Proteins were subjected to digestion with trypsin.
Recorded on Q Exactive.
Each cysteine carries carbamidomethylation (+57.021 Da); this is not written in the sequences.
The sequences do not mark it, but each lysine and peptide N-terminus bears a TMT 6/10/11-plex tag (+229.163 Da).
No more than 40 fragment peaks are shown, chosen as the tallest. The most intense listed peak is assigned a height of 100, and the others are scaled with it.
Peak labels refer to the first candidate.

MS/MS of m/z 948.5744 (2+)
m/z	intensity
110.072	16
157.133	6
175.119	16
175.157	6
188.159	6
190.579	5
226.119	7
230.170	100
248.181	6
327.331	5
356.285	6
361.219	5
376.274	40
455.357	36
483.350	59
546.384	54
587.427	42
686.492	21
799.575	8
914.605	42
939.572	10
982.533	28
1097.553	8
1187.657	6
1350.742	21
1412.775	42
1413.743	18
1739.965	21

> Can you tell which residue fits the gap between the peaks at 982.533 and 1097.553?
The step is 115.020; asparagine (N) with deamidation has residue mass 115.027 and matches it.

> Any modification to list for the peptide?
Yes, this peptide carries deamidation on N4.

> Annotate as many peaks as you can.
m/z 376.274: y1
m/z 546.384: y3
m/z 982.533: y7
m/z 1097.553: y8
m/z 587.427: b1
m/z 686.492: b2
m/z 799.575: b3
m/z 914.605: b4
m/z 1350.742: b8
m/z 939.572: precursor-18^2+
m/z 230.170: tag ion

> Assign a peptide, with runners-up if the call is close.
KVLN[Deamidated]SFSDGLK (firm, 99%)

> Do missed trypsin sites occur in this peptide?
Cleavage was missed after K1, for a total of 1.

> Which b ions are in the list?
b1, b2, b3, b4 and b8.

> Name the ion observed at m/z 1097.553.
Ion y8 is the peak at m/z 1097.553: the last 8 residues (NSFSDGLK), charge 1+.

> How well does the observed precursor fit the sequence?
With a calculated m/z of 948.5741, the error comes to +0.3 ppm.